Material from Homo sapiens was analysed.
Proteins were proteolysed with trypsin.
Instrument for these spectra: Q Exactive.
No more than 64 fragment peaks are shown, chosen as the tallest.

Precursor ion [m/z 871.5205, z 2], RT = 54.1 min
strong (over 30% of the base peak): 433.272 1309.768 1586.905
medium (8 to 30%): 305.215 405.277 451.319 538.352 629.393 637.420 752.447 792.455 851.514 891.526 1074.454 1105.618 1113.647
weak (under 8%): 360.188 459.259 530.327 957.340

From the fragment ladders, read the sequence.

A precursor at m/z 871.5205 with charge 2+ means a neutral mass of 1741.026 Da.

Series: y; read from: C-terminus; start: water plus a proton (19.018):
y1 451.319: +432.301 = K(+304.21)
y2 538.352: +87.033 = S
y3 637.420: +99.068 = V
y4 752.447: +115.027 = D
y5 851.514: +99.067 = V
y7 1113.647: +262.133 = a gap that may be V + Y (this step gives no order)
y9 1309.768: +196.121 = a gap that may be P + V (this step gives no order)
From the last y ion to the whole peptide (MH+): 432.27 = Q with the terminal +304.21

b fragments, read from the N-terminus, starting with one proton (1.007):
b1 433.272: +432.265 = Q with the terminal +304.21
b2 530.327: +97.055 = P
b3 629.393: +99.066 = V
b4 792.455: +163.062 = Y
b5 891.526: +99.071 = V
b7 1105.618: +214.092 = a gap that may be D + V (this step gives no order)
Mass difference, last b ion to MH+ minus H2O: 618.41 = an open gap

This spectrum was matched to (tmtpro)-QPVYVVDVSK(tmtpro), which has a computed mass of 1741.027 Da.

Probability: 99%
Fragment assignments:
m/z 305.215: whole tag
m/z 405.277: a1
m/z 433.272: b1
m/z 451.319: y1
m/z 459.259: PVYV internal
m/z 530.327: b2
m/z 538.352: y2
m/z 629.393: b3
m/z 637.420: y3
m/z 752.447: y4
m/z 792.455: b4
m/z 851.514: y5
m/z 891.526: b5
m/z 1105.618: b7
m/z 1113.647: y7
m/z 1309.768: y9